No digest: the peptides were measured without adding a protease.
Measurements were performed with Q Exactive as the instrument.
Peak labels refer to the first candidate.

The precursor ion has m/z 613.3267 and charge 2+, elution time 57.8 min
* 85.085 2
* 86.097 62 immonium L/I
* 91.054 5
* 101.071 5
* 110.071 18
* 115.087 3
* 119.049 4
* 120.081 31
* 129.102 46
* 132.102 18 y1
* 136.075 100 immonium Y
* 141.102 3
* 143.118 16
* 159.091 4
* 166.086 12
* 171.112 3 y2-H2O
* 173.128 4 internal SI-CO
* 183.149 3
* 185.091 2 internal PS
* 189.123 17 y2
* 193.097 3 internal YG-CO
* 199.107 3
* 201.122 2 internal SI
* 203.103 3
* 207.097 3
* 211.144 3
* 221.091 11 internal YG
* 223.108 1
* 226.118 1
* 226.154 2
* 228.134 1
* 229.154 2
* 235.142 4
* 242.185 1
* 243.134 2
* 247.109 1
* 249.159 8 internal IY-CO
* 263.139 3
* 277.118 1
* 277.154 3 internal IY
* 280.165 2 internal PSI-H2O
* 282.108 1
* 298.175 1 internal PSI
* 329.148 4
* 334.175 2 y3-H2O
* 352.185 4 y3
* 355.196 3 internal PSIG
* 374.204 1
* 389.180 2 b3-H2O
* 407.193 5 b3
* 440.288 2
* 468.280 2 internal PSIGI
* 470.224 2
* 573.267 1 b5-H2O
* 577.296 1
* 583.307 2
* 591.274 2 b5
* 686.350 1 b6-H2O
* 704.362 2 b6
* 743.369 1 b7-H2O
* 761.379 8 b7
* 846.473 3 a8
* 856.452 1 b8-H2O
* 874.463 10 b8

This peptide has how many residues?
It has 11 residues.

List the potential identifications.
  KYDPSIGIYGL [0.99]